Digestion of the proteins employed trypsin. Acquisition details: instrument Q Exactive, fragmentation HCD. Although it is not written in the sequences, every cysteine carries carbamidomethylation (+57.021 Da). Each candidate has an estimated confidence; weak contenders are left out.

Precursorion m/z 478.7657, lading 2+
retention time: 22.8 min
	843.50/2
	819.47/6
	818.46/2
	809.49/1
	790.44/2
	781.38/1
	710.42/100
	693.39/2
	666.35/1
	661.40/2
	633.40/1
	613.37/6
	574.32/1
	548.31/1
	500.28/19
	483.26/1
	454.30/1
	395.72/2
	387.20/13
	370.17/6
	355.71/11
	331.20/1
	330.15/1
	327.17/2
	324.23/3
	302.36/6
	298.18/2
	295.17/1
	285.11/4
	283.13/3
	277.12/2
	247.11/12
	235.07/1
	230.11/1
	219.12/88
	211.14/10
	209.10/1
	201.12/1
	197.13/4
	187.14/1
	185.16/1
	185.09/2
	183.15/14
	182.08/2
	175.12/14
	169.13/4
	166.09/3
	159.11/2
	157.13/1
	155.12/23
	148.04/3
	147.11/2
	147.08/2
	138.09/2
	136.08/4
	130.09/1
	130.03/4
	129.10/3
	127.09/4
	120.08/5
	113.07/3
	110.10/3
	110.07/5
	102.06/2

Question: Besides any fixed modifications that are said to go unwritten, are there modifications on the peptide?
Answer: Yes, this peptide has oxidation on M1.

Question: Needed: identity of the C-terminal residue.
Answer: Arginine, written R.

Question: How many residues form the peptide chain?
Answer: Peptide length = 8 residues.

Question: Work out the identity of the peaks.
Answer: y1 at 175.12, y3 at 387.20, y4 at 500.28, y5 at 613.37, y6 at 710.42, y6(2+) at 355.71, y7 at 809.49, b2 at 247.11, y3-NH3 at 370.17, y4-NH3 at 483.26, y6-NH3 at 693.39, a2 at 219.12, internal VP-CO at 169.13, internal PI-CO at 183.15, internal VP at 197.13, internal PI at 211.14, internal PIL at 324.23

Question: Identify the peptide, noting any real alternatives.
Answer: M[+15.9949]VPILPDR
P(correct): 99%
Alternatives: none close

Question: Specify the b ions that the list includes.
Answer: b2.

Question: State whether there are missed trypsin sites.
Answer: Count: 0.

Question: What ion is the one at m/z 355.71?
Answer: It is y6(2+) at m/z 355.71: the last 6 residues (PILPDR), charge 2+.